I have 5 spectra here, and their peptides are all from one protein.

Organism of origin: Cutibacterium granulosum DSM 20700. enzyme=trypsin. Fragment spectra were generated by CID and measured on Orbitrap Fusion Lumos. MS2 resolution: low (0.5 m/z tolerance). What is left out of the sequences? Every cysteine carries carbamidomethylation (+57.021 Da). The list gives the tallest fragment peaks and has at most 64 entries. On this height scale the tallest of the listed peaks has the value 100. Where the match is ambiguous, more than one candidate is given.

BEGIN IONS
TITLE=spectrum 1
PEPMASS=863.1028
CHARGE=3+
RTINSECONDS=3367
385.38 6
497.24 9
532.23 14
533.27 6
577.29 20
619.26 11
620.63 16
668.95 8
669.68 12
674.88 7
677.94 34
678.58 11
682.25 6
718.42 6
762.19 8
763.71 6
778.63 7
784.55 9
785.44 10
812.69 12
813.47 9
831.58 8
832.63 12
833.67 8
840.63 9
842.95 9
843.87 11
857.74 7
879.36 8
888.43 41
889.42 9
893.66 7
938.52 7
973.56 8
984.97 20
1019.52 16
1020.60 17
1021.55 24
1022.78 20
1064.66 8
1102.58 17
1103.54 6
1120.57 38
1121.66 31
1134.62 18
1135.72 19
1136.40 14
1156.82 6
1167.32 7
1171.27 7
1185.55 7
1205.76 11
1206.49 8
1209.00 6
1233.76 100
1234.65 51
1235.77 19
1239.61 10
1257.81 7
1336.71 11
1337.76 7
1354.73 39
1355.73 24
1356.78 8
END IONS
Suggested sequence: VREASVYSEIVPHTMPVDDMLAK
Confidence in the match: 0.99
Fragment matches: b3 385.38 | y5 577.29 | y12-H2O++ 668.95 | y12++ 677.94 | y13-H2O++ 718.42 | y8 888.43 | y8 isotope 889.42 | y17++ 973.56 | y9 1019.52 | b9 1021.55 | y10 1120.57 | y10 isotope 1121.66 | b10 1134.62 | b21++ 1185.55 | b11 1233.76 | b11 isotope 1234.65 | y11-H2O 1239.61 | y12-H2O 1336.71 | y12-H2O isotope 1337.76 | y12 1354.73 | y12 isotope 1355.73

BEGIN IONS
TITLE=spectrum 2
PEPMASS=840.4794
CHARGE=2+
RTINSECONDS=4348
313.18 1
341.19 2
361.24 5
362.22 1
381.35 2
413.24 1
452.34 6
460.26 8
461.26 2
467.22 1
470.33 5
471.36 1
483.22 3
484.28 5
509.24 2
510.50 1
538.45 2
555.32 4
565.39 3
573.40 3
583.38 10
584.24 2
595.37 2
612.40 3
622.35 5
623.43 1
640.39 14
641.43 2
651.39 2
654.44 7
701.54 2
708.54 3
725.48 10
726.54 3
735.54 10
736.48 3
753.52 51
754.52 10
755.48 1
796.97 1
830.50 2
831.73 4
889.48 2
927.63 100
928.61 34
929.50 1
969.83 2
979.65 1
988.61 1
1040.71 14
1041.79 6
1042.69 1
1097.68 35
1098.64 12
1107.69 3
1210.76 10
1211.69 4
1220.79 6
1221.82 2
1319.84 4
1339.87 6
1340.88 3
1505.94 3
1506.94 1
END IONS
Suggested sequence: AVGLELGLPEQIVWR
Confidence in the match: 0.99
Fragment matches: y2 361.24 | y2 isotope 362.22 | b5-H2O 452.34 | y3 460.26 | y3 isotope 461.26 | b5 470.33 | b5 isotope 471.36 | b6-H2O 565.39 | y4 573.40 | b6 583.38 | b6 isotope 584.24 | a7 612.40 | b7-H2O 622.35 | b7-H2O isotope 623.43 | b7 640.39 | b7 isotope 641.43 | y5 701.54 | a8 725.48 | b8-H2O 735.54 | b8-H2O isotope 736.48 | b8 753.52 | b8 isotope 754.52 | y6 830.50 | precursor-H2O++ 831.73 | y7 927.63 | y7 isotope 928.61 | b10 979.65 | y8 1040.71 | y8 isotope 1041.79 | y9 1097.68 | y9 isotope 1098.64 | b11 1107.69 | y10 1210.76 | y10 isotope 1211.69 | b12 1220.79 | b12 isotope 1221.82 | b13 1319.84 | y11 1339.87 | y11 isotope 1340.88 | b14 1505.94 | b14 isotope 1506.94

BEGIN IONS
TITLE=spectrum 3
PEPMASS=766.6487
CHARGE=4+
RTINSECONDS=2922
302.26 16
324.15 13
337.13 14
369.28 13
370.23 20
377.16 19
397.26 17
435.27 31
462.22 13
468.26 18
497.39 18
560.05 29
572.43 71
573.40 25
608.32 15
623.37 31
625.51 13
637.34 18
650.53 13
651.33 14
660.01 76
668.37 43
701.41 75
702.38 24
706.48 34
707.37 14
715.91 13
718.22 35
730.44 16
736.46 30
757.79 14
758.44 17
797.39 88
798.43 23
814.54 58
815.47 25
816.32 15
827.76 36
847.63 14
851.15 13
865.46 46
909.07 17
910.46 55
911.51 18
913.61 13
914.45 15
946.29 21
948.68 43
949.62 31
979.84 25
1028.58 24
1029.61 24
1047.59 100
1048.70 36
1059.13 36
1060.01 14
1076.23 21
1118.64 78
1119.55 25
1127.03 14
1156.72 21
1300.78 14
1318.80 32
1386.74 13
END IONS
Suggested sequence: KLVGVQWHPEVHHSESGQDVLEHFLR
Confidence in the match: 0.99
Fragment matches: y3 435.27 | b5 497.39 | y4 572.43 | y4 isotope 573.40 | b6 625.51 | y5 701.41 | y5 isotope 702.38 | y6 814.54 | y6 isotope 815.47 | y14++ 827.76 | y7 913.61 | b8 948.68 | b8 isotope 949.62 | y8 1028.58 | b19++ 1076.23 | y19++ 1127.03 | y9 1156.72 | y11 1300.78

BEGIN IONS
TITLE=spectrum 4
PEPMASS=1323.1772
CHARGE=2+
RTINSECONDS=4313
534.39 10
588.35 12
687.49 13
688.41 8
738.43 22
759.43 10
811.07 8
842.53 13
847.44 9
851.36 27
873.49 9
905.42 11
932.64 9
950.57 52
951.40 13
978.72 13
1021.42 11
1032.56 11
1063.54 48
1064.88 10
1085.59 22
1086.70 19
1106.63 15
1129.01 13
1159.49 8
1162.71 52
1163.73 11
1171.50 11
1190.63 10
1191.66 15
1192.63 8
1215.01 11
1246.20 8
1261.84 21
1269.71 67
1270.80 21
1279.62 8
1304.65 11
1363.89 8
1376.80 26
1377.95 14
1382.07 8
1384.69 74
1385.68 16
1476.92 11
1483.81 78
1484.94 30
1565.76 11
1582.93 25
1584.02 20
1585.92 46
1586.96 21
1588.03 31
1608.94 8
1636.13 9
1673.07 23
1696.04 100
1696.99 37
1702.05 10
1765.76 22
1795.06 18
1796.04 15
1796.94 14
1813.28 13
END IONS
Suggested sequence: MEQPHDLVLVVDYGAQYSQLIAR
Confidence in the match: 0.99
Fragment matches: y6 687.49 | b6 738.43 | b7 851.36 | b8 950.57 | b8 isotope 951.40 | y8 978.72 | y9-NH3 1032.56 | b9 1063.54 | y10 1106.63 | b10 1162.71 | b10 isotope 1163.73 | b11 1261.84 | y11 1269.71 | y11 isotope 1270.80 | b12 1376.80 | b12 isotope 1377.95 | y12 1384.69 | y12 isotope 1385.68 | y13 1483.81 | y13 isotope 1484.94 | y14 1582.93 | y14 isotope 1584.02 | y15 1696.04 | y15 isotope 1696.99 | y16 1795.06

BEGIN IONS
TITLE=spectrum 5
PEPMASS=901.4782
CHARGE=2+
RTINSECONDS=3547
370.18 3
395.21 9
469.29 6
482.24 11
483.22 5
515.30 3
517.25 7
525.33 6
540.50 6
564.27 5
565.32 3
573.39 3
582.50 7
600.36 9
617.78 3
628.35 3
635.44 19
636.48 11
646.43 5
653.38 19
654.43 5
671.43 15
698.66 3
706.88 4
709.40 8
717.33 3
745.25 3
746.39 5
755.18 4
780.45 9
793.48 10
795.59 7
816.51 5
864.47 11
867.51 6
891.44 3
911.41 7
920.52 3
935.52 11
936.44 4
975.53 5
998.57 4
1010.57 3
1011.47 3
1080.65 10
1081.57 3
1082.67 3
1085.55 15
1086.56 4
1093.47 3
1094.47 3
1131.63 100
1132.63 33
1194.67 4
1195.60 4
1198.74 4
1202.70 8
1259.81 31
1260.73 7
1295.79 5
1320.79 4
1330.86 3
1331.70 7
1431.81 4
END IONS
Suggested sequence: VLASTAGAPVAAFENLDR
Confidence in the match: 0.99
Fragment matches: a6 515.30 | y4 517.25 | b6-H2O 525.33 | b7-H2O 582.50 | b7 600.36 | y5-H2O 628.35 | y5 646.43 | b8-H2O 653.38 | b8 671.43 | y6 793.48 | y16++ 795.59 | y7 864.47 | b10 867.51 | b11-H2O 920.52 | y8 935.52 | y8 isotope 936.44 | y10 1131.63 | y10 isotope 1132.63 | y11 1202.70 | y12 1259.81 | y12 isotope 1260.73 | y13 1330.86 | y14 1431.81

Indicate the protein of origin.
GMP synthase [glutamine-hydrolyzing] (guaA, U1GDI8).

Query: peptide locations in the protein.
MEQPHDLVLVVDYGAQYSQLIAR (1-23), VREASVYSEIVPHTMPVDDMLAK (25-47), VLASTAGAPVAAFENLDR (146-163), KLVGVQWHPEVHHSESGQDVLEHFLR (164-189), AVGLELGLPEQIVWR (377-391).

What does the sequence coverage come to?
They cover 105 of 517 residues (20%).